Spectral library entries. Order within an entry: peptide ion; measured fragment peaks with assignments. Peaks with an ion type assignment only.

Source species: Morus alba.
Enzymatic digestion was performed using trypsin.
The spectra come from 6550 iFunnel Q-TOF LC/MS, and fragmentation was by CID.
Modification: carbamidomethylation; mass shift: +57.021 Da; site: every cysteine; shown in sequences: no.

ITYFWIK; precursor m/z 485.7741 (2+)
(86.096, 100) [immonium L/I]
(147.114, 9) [y1]
(187.141, 19) [a2]
(215.140, 38) [b2]
(260.193, 14) [y2]
(476.762, 4) [parent-H2O++]
(593.354, 7) [y4]
(756.406, 47) [y5]
(857.447, 32) [y6]
Match confidence: 95%

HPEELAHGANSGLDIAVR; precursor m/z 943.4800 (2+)
(110.069, 14) [immonium H]
(235.117, 28) [b2]
(257.162, 7) [y2-NH3]
(345.227, 18) [y3]
(346.146, 12) [b3-H2O]
(458.313, 10) [y4]
(493.210, 10) [b4]
(556.311, 13) [y5-NH3]
(573.347, 18) [y5]
(606.285, 15) [b5]
(677.325, 6) [b6]
(705.825, 9) [b14-H2O++]
(814.372, 5) [b7]
(826.424, 29) [y16++]
(874.954, 31) [y17++]
(934.480, 100) [parent-H2O++]
(1072.567, 6) [y11]
(1073.572, 6) [y11 isotope]
(1209.628, 12) [y12]
(1280.660, 9) [y13]
(1393.742, 8) [y14]
(1522.786, 7) [y15]
(1523.730, 6) [b15-H2O]
(1651.847, 13) [y16]
Match confidence: 99%